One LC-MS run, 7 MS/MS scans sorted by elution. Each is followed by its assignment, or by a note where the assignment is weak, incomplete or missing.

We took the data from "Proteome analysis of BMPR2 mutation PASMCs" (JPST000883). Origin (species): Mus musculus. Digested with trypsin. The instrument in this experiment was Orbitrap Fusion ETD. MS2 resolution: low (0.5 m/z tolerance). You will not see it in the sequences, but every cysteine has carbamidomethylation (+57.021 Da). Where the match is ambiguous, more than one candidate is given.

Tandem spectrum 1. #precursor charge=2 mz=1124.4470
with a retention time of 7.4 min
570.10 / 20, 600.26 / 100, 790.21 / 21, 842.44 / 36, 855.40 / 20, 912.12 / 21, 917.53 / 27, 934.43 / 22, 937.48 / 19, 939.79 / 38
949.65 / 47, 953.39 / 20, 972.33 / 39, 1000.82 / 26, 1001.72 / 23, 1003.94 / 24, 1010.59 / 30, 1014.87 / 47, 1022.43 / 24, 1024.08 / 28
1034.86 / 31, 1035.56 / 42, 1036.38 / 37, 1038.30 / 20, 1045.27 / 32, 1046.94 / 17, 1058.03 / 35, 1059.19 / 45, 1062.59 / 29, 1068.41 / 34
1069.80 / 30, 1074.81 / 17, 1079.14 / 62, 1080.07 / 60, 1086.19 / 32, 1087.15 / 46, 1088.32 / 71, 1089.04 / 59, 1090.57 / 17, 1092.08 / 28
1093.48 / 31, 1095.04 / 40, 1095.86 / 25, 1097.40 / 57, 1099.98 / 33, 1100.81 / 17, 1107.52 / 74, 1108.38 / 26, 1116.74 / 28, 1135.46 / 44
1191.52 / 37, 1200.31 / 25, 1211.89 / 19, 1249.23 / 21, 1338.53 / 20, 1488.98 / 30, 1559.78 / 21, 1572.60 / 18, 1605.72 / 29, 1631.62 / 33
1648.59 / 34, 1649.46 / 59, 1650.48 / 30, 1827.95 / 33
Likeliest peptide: GRSPSDCCHNQCAAGCTGPR
Certainty: 0.90
Modified residues: only the fixed ones
Formula: C83H134N34O32S4
Species: Mus musculus
Residues whose order the peaks leave open: G1-D6, C7-H9, N10-Q11, C12-R20
Peak labels: {"b6": 600.26, "y9": 949.65, "y11": 1191.52, "y14": 1648.59}

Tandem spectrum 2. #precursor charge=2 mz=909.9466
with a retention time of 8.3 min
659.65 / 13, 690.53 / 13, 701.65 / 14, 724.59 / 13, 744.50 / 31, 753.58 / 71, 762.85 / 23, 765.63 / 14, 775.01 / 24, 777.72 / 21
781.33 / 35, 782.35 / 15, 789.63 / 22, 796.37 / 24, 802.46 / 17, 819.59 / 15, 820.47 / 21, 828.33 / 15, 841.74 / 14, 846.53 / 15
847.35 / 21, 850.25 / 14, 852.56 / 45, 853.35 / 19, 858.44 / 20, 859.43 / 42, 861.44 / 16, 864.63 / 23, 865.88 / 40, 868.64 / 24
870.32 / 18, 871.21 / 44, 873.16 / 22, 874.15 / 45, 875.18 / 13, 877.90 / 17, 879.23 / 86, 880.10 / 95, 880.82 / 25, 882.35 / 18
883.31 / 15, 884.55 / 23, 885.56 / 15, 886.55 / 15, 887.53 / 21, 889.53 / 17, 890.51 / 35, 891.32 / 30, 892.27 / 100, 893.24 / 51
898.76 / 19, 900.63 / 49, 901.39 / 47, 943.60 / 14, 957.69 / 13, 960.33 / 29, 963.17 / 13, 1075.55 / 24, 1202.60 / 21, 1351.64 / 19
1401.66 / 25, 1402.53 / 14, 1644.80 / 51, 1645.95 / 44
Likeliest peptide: ALEHHRSEIQAEQDR
Certainty: 0.99
Modified residues: none
Formula: C74H119N27O27
Species: Mus musculus
Residues whose order the peaks leave open: A1-E3, H4-R6, S7-E8, I9-E12, Q13-D14
Peak labels: {"y12^2": 753.58, "b14": 1644.80, "p-H2O^2": 900.63, "b14 M+1": 1645.95, "y7": 859.43, "b6": 744.50, "b12": 1401.66, "y9": 1075.55, "y11-NH3": 1351.64, "b12 M+1": 1402.53}

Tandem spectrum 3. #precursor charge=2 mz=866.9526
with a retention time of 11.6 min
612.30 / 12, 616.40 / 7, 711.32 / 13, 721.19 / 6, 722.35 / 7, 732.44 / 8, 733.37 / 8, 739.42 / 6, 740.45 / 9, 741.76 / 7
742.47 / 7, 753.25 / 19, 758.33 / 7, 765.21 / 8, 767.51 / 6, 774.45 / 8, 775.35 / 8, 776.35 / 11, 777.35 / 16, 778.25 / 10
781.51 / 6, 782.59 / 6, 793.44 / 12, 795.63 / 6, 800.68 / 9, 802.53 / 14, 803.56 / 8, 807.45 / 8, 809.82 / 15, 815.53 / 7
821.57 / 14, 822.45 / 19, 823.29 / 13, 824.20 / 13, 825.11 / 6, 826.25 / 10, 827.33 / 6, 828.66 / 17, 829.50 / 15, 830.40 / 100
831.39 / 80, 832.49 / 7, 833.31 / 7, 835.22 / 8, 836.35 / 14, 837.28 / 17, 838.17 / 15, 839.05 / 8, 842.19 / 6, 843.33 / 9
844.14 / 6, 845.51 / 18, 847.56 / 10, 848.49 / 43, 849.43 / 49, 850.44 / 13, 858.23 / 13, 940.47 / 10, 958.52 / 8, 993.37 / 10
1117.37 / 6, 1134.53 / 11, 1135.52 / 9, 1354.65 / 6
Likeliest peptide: HLKVEADAEKPGPADR
Certainty: 0.90
Modified residues: none
Formula: C74H121N23O25
Species: Mus musculus
Residues whose order the peaks leave open: H1-D7, A8-E9, P11-R16
Peak labels: {"p-H2O^2": 858.23, "y6": 612.30, "b7": 793.44, "b7-NH3": 776.35, "b9": 993.37, "y9": 940.47, "y7": 740.45}

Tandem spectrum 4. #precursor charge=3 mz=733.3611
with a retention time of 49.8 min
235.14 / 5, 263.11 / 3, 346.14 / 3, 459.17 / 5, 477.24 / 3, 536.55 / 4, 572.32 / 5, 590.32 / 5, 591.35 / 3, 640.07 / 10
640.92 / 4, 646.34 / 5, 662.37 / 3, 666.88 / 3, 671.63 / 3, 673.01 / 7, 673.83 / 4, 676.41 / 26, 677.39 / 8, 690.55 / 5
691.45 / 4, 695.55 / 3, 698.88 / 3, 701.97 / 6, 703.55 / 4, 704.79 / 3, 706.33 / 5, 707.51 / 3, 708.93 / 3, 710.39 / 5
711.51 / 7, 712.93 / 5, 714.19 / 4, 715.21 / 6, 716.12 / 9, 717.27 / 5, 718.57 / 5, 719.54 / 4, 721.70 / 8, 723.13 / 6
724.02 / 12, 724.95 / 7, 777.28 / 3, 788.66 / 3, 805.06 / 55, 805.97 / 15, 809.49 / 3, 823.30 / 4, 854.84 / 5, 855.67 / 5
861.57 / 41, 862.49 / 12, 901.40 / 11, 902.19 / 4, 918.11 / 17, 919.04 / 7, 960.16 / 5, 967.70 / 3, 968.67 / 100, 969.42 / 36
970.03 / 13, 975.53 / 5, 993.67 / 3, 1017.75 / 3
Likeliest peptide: DFIAFYSTTPHHLSYRDK
Certainty: 0.50
Peak labels: {"y16^2": 968.67, "b16^2": 969.42, "y7-NH3": 901.40, "y12^2": 721.70, "a2": 235.14, "b2": 263.11, "b14^2": 809.49}

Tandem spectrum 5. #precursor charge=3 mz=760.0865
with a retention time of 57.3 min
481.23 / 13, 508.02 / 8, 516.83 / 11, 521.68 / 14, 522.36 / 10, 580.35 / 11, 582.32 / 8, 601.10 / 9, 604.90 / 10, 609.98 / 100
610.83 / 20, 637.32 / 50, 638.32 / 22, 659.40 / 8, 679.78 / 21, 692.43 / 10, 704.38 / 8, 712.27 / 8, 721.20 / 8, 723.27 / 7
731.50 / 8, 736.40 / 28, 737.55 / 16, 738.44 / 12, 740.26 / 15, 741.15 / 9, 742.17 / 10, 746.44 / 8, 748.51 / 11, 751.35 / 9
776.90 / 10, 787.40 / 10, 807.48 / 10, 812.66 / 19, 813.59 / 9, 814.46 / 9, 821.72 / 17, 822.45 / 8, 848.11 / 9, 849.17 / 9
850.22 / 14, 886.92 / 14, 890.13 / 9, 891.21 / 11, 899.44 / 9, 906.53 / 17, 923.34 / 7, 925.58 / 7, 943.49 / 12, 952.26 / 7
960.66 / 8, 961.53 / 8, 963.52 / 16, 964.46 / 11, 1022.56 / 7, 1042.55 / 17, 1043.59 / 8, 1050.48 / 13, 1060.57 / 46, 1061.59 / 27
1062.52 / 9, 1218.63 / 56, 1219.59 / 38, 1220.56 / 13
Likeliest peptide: FVKELGLSSVPASGGLVGVYNGK
Certainty: 0.99
Modified residues: none
Formula: C104H168N26O31
Species: Mus musculus
Residues whose order the peaks leave open: F1-L7, P11-A12, G15-L16, Y20-K23
Peak labels: {"y13^2": 609.98, "y13": 1218.63, "y6": 637.32, "b10": 1060.57, "y13 M+1": 1219.59, "y7": 736.40, "b10 M+1": 1061.59, "y6 M+1": 638.32, "y9": 906.53, "b17^2": 821.72, "b10-H2O": 1042.55, "y7 M+1": 737.55, "y10": 963.52, "b18^2": 850.22, "y4": 481.23, "y11": 1050.48, "b9-H2O or y20-H2O^2": 943.49, "y5": 580.35, "y10 M+1": 964.46, "b7": 787.40, "b19^2": 899.44, "b9": 961.53, "y14^2": 659.40, "y16^2": 746.44}

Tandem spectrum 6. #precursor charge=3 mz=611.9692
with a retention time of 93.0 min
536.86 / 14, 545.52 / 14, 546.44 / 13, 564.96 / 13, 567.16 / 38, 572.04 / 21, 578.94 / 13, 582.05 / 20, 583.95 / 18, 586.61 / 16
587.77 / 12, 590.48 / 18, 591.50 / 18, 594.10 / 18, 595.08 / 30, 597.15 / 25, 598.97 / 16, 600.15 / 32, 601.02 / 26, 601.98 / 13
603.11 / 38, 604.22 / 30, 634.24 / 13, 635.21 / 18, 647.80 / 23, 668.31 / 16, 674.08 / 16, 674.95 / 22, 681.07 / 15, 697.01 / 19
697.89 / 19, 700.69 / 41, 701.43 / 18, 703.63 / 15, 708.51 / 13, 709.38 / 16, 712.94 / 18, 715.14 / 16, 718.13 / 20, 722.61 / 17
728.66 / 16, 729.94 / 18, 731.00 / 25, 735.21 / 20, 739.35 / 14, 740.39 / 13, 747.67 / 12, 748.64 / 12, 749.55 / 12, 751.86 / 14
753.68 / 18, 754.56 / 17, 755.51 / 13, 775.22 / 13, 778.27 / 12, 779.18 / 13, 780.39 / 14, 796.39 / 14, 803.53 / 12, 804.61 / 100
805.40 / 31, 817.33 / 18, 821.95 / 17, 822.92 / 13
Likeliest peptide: TPWRNPNCLAHSAPGR
Certainty: 0.90
Modified residues: only the fixed ones
Formula: C78H120N28O22S
Species: Mus musculus
Residues whose order the peaks leave open: T1-N5, P6-R16
Peak labels: {"y11^2": 590.48}

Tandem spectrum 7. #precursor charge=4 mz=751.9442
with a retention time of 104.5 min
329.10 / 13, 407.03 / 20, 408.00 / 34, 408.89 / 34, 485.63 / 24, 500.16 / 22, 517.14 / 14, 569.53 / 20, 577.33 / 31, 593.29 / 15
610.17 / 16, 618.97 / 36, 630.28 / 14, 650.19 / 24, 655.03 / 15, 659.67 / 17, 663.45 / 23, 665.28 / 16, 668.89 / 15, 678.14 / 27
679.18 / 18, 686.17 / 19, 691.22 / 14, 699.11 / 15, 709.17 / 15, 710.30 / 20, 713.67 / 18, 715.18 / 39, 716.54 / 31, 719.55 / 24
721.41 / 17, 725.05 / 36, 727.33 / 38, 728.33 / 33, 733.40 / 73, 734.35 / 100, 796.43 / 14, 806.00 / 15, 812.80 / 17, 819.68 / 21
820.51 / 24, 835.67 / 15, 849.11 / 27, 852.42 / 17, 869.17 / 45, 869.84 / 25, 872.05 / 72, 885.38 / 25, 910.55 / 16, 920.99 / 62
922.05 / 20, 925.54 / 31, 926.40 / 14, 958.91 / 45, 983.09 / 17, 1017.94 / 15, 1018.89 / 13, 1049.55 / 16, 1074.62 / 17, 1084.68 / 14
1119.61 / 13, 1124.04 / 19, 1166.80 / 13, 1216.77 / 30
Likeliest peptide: DNVTSPLPSLLVVIAAIFIGFFLGKFIL
Certainty: 0.60
Peak labels: {"b7": 727.33, "b14^2": 725.05, "y5": 577.33, "y16^2": 885.38, "y7-NH3": 820.51, "b5-NH3": 500.16, "b7-NH3": 710.30, "b17^2": 852.42, "y15^2": 835.67, "b5": 517.14, "b21^2": 1084.68, "a8 or b16^2": 796.43, "b11-H2O": 1119.61, "b3": 329.10}